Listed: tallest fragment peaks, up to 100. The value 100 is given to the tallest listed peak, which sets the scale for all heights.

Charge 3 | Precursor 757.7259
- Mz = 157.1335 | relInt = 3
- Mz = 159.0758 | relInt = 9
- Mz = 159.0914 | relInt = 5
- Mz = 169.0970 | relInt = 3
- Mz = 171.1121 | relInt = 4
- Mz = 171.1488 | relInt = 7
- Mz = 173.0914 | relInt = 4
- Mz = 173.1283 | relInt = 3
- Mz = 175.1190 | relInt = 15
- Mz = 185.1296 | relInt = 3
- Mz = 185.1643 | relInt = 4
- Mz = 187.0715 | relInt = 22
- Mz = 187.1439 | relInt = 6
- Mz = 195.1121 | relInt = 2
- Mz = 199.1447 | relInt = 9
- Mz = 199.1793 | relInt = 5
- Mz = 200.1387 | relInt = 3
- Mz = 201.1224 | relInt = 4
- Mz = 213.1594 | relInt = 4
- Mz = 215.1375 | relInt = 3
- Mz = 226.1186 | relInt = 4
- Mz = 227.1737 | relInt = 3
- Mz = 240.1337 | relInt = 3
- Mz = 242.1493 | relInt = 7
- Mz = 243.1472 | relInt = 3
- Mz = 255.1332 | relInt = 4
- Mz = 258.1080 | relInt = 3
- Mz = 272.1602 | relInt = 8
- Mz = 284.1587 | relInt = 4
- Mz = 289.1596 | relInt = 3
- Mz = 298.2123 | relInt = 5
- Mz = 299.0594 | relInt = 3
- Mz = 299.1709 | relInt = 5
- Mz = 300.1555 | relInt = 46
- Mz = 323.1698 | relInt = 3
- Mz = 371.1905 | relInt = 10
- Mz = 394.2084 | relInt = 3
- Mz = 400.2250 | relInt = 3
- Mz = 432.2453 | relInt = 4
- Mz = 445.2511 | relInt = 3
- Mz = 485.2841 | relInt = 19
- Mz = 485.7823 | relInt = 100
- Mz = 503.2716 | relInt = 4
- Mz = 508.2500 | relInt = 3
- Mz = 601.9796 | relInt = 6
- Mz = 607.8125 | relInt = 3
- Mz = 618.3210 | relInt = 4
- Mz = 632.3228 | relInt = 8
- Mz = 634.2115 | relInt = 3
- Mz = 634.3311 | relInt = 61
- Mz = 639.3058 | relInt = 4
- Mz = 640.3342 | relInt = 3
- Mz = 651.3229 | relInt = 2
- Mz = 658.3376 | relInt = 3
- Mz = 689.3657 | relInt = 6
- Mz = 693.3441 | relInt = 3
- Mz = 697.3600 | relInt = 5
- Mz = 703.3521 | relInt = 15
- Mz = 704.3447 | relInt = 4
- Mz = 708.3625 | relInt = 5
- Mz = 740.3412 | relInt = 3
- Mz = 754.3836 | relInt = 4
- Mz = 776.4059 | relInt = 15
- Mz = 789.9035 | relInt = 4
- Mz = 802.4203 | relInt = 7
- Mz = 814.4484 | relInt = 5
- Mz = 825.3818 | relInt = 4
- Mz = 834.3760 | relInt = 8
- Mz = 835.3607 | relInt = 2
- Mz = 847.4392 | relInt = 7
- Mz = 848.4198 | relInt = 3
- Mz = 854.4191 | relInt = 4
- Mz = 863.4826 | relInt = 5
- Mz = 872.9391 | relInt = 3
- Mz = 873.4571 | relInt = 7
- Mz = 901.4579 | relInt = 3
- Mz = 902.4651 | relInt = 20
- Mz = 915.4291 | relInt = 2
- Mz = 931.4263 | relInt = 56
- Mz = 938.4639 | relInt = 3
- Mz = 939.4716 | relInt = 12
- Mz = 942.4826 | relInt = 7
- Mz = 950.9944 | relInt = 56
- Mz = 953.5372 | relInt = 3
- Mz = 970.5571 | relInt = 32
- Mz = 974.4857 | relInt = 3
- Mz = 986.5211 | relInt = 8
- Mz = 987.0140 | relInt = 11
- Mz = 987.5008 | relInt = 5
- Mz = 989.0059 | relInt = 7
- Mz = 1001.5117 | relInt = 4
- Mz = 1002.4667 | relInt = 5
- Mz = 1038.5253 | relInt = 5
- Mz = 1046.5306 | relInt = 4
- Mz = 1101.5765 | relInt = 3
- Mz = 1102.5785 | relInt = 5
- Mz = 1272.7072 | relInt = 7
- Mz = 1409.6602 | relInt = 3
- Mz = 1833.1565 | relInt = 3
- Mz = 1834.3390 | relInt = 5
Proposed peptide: DALAPPQANGGPPDPGFLRPQR (90%)
Mods: none
Elemental formula: C100H155N31O30
Calculated monoisotopic mass: 2270.1556 Da
Precursor mass error: +0.1 ppm
Source protein: Myotubularin-related protein 5 (SBF1, O95248)
Protein's organism: Homo sapiens
Neutral mass: 2270.156 Da
Order not shown by the fragments: D1-A2, P6-Q7, G10-D14, P15-R19, P20-Q21
Annotation: 157.1335 (int(AL-CO)), 159.0758 (a2), 169.0970 (int(AP)), 175.1190 (y1), 185.1296 (int(AL)), 187.0715 (b2), 195.1121 (int(PP)), 226.1186 (int(PQ)), 272.1602 (a3), 300.1555 (b3), 323.1698 (int(PPQ)), 371.1905 (b4), 394.2084 (int(APPQ)), 400.2250 (y3), 485.7823 (y8 2+), 508.2500 (int(PPQAN)), 693.3441 (b7), 697.3600 (y13 2+), 754.3836 (y14 2+), 789.9035 (y15 2+), 902.4651 (y17 2+), 942.4826 (y18-NH3 2+), 950.9944 (y18 2+), 953.5372 (y8-NH3), 970.5571 (y8), 974.4857 (b11-H2O), 986.5211 (y19 2+), 987.0140 (y19 2+ isotope)

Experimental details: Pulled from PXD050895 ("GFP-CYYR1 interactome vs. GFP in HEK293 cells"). The sample derives from Homo sapiens. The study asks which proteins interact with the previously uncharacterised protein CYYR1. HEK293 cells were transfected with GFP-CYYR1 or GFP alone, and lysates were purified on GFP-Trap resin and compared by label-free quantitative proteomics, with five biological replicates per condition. Protease: trypsin. Spectra from Q Exactive HF-X, fragmentation method HCD.